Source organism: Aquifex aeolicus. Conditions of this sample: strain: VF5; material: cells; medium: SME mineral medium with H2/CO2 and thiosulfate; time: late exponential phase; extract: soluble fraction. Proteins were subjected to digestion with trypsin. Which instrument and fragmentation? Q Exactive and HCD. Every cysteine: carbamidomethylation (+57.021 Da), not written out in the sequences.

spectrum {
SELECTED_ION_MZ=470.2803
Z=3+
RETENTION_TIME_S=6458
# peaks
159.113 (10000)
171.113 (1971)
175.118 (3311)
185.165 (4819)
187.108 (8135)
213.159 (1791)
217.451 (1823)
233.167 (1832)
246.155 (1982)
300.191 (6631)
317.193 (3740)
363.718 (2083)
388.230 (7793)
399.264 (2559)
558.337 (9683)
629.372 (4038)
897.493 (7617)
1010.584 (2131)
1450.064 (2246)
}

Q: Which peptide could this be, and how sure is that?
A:
* SVLVIGGGPAGLAAAR | 0.99

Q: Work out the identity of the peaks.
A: 175.118 is y1 | 246.155 is y2 | 317.193 is y3 | 388.230 is y4 | 558.337 is y6 | 629.372 is y7 | 363.718 is y8++ | 897.493 is y11 | 1010.584 is y12 | 187.108 is b2 | 300.191 is b3 | 399.264 is b4 | 159.113 is a2 | 171.113 is int IG | 185.165 is int VL-CO | 213.159 is int VL

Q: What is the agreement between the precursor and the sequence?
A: That is an error of -0.5 ppm, since the calculated m/z is 470.2805.

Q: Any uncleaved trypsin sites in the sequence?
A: There are none.

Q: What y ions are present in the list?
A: y1, y2, y3, y4, y6, y7, y8, y11 and y12.